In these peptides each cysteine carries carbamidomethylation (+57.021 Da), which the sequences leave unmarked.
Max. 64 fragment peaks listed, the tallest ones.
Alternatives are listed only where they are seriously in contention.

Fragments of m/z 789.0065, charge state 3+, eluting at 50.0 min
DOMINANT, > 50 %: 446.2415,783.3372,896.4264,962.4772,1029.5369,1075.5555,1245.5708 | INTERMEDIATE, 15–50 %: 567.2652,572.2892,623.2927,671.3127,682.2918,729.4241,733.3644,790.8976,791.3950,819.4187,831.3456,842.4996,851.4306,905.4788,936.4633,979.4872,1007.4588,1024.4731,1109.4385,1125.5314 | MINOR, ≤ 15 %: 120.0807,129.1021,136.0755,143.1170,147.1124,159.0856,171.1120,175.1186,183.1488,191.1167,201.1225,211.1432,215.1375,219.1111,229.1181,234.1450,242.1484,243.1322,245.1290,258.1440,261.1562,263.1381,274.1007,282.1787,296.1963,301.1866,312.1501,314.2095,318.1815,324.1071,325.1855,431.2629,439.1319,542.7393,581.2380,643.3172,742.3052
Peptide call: KCDGPLCYDMTQLTDFMNR
Certainty: confident, 99%
Molecular formula: C98H153N27O33S4
Intensity explained: 36%
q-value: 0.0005
Precursor neutral mass: 2363.998 Da
Residues the ladder does not order: K1-L6, Y8-D9, F16-N18
Marked peaks: {"120.08": "immonium F", "136.08": "immonium Y", "175.12": "y1", "567.27": "y4", "643.32": "a6", "671.31": "b6", "682.29": "y5", "783.34": "y6", "831.35": "b7", "896.43": "y7", "1007.46": "y8-NH3", "1024.47": "y8", "1109.44": "b9", "1125.53": "y9"}

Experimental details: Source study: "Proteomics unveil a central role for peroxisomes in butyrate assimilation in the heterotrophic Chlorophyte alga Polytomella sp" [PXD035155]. Derived from Polytomella sp. SAG 198.80. Sample details: strain: SAG 198.80; material: cells; medium: HAP medium with acetate (1 gC/L); time: exponential growth phase. The protein sample was treated with trypsin for digestion. The measurements were made on Q Exactive HF.